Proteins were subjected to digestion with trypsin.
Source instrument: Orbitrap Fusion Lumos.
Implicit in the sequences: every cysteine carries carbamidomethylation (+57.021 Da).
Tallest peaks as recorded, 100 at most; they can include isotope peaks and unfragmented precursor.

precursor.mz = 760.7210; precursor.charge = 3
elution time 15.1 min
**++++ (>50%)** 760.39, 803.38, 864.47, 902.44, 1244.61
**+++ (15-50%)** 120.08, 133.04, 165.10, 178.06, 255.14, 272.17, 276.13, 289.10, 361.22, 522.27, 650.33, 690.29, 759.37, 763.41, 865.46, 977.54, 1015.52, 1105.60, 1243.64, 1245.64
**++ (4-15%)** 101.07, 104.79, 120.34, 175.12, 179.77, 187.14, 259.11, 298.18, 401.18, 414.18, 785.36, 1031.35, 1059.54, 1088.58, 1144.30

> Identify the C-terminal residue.
Arginine [R].

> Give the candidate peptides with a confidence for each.
EFHEFIVLCQLTLQSYPR
Est. probability: 0.99

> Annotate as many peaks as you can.
101.07 imm(Q) | 120.08 imm(F) | 133.04 imm(C(cam)) | 175.12 y1+ | 255.14 y2-NH3+ | 259.11 b2-H2O+ | 272.17 y2+ | 289.10 internal CQ | 414.18 b3+ | 522.27 y4+ | 650.33 y5+ | 690.29 b5+ | 763.41 y6+ | 785.36 b6-H2O+ | 803.38 b6+ | 864.47 y7+ | 902.44 b7+ | 977.54 y8+ | 1015.52 b8+ | 1088.58 y9-NH3+ | 1105.60 y9+

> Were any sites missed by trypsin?
No site was missed.

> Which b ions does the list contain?
b3, b5, b6, b7 and b8.

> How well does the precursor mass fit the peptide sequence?
Against the calculated m/z of 760.7209, the error is +0.1 ppm.

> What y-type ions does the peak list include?
y1, y2, y4, y5, y6, y7, y8 and y9.